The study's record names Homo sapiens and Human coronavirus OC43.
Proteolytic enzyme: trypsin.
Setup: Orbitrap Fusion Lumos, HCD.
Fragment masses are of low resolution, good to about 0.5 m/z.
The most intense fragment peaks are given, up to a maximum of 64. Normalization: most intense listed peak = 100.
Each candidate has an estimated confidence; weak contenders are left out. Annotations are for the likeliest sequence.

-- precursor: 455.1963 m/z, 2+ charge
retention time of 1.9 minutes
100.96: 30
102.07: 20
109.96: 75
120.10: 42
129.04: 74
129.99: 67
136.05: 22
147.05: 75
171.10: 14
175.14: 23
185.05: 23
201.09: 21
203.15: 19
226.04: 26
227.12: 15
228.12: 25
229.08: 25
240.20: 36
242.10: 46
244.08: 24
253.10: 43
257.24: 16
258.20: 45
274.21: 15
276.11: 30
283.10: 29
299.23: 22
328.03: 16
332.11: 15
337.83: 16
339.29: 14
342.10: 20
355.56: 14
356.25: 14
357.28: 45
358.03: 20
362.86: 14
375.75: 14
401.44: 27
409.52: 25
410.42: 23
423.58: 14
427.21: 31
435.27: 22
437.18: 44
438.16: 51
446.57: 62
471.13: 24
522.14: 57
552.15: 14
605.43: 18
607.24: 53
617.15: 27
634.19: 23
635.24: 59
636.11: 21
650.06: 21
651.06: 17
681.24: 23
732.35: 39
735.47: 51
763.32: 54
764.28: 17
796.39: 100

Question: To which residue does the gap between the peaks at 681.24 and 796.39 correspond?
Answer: The gap is 115.15, which matches aspartate (D), residue mass 115.03.

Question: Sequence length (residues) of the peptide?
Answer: Residues: 7.

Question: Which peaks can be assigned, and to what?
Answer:
- 147.05: y1
- 276.11: y2
- 552.15: y4
- 681.24: y5
- 796.39: y6
- 229.08: b2
- 358.03: b3
- 634.19: b5
- 763.32: b6
- 129.04: y1-H2O
- 201.09: a2
- 446.57: p-H2O^2
- 764.28: b6 M+1

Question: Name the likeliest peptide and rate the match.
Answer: IDEM(+15.99)EEK 98%

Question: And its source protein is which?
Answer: Sarcolemmal membrane-associated protein (SLMAP, Q14BN4, Homo sapiens), residues 346 to 352.

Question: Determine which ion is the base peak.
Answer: The ion y6 accounts for m/z 796.39: the last 6 residues (DEMEEK), charge 1+.

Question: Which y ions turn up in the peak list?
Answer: y1, y2, y4, y5 and y6.

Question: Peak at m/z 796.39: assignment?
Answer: The peak at m/z 796.39 is y6: the last 6 residues (DEMEEK), charge 1+.